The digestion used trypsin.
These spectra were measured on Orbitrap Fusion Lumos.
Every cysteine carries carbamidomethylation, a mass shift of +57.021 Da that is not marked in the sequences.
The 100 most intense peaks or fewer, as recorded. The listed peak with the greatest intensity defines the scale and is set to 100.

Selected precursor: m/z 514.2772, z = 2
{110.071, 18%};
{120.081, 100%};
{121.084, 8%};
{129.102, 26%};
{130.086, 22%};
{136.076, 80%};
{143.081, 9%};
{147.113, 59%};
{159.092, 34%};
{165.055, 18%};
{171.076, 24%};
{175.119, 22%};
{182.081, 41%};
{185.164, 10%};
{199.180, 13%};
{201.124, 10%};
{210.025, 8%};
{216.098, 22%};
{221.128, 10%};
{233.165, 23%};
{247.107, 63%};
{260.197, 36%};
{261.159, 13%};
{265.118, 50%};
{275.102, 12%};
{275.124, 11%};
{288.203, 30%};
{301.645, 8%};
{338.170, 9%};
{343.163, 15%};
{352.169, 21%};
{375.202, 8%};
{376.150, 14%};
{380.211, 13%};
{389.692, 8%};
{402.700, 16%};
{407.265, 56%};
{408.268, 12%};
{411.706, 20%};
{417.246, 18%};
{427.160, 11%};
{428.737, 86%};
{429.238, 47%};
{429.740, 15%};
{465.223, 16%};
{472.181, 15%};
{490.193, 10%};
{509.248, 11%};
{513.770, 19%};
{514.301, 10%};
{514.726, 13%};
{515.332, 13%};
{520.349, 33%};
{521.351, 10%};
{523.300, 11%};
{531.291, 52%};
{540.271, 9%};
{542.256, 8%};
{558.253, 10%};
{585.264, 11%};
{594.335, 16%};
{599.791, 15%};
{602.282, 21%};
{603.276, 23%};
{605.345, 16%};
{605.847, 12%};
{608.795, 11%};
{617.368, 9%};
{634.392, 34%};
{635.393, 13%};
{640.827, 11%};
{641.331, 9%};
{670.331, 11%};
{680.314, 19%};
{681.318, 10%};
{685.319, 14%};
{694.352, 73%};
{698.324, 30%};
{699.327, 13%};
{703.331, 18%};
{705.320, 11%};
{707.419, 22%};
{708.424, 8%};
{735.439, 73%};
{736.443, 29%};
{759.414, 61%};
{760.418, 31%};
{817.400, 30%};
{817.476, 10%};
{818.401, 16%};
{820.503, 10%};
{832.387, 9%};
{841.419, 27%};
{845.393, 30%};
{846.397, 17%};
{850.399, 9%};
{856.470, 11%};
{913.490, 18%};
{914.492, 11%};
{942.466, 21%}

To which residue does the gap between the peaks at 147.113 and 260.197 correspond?
The gap comes to 113.084. The residue that fits is leucine or isoleucine (L/I), residue mass 113.084.

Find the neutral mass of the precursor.
Take the m/z, subtract 1.00728, multiply what remains by 2, and you get 1026.540 Da.

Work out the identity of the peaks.
147.113 y1 +K, 260.197 y2 +L, 407.265 y3 +F, 520.349 y4 +I, 634.392 y5 +N, 735.439 y6 +T, 129.102 y1-H2O, 130.086 y1-NH3, 617.368 y5-NH3, 275.102 b2-H2O, 376.150 b3-H2O, 490.193 b4-H2O, 603.276 b5-H2O, 265.118 a2, 375.202 internal NIF, 120.081 imm. F, 136.076 imm. Y, 121.084 imm. F 13C, 408.268 y3 13C, 521.351 y4 13C, 635.393 y5 13C, 736.443 y6 13C

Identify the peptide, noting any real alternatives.
EYTNIFLK (99%)